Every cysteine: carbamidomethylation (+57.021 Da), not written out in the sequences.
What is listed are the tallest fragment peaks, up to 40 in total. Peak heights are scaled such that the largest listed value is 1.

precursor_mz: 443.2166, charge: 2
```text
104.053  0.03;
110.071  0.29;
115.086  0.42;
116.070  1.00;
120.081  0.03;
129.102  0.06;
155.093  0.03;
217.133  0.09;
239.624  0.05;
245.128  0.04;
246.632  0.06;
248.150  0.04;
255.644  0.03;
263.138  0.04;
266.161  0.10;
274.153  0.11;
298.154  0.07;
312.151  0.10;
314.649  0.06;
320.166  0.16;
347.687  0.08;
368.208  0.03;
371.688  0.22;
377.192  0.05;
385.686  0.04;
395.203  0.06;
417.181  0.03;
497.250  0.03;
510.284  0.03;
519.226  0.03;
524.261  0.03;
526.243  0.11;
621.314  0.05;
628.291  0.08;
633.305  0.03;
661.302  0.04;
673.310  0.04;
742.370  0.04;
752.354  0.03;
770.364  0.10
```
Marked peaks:
116.070  y_1 +P
263.138  y_2 +F
266.161  b_2 +HK
395.203  b_3 +E
526.243  b_4 +M
312.151  b_5++ +P
770.364  b_6 +F
385.686  b_6++
245.128  y_2-H2O
248.150  b_2-H2O
377.192  b_3-H2O
752.354  b_6-H2O
742.370  a_6
104.053  Imm-M
110.071  Imm-H
120.081  Imm-F
Best hit: HKEMPFP (very strong, 98%)
Modified residues: none | Calculated monoisotopic mass: 884.4215 Da | Precursor error: -3.2 ppm | Cleavages seen: 5 of 6 | Taxon: Bos taurus

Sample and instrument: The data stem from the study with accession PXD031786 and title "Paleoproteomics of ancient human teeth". Origin (species): Homo sapiens. Recorded for this sample: material: ancient tooth. Digestion of the proteins employed trypsin. MS/MS acquired on Orbitrap Exploris 480.